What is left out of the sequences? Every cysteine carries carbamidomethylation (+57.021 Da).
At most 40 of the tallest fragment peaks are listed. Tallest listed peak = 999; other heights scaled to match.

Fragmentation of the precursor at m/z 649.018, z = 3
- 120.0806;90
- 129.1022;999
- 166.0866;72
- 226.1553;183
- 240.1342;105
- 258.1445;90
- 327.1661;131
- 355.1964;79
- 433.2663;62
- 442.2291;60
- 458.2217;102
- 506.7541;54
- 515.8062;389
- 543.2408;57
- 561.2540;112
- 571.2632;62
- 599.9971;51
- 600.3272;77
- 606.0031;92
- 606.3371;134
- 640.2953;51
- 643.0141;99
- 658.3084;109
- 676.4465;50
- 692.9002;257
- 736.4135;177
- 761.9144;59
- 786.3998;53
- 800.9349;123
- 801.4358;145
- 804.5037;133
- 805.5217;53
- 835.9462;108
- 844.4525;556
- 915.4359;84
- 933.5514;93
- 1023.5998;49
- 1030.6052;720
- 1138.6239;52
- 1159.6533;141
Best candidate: [Acetyl]-SKSESPKEPEQLRKLF
Probability: 99%
Next best: none
Formula: C86H141N23O28
Calculated monoisotopic mass: 1944.0316 Da
Share of listed intensity explained: 77%
Explained peaks: 120.0806 = immonium F | 166.0866 = y1 | 226.1553 = int(PK) | 240.1342 = b2-H2O | 258.1445 = b2 | 327.1661 = b3-H2O | 355.1964 = int(PKE) | 442.2291 = int(ESPK) | 458.2217 = b8^2 | 506.7541 = b9^2 | 515.8062 = y8^2 | 543.2408 = b5-H2O | 561.2540 = b5 | 571.2632 = b10^2 | 606.0031 = y15^3 | 606.3371 = y15^3 M+1 | 640.2953 = b6-H2O | 643.0141 = p-H2O^3 | 658.3084 = b6 | 676.4465 = y5 | 692.9002 = y11^2 | 736.4135 = y12^2 | 786.3998 = b7 | 800.9349 = y13^2 | 801.4358 = y13^2 M+1 | 804.5037 = y6 | 835.9462 = y14-NH3^2 | 844.4525 = y14^2 | 915.4359 = b8 | 933.5514 = y7 | 1030.6052 = y8 | 1159.6533 = y9

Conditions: organism=Homo sapiens. Peptides were fragmented with HCD.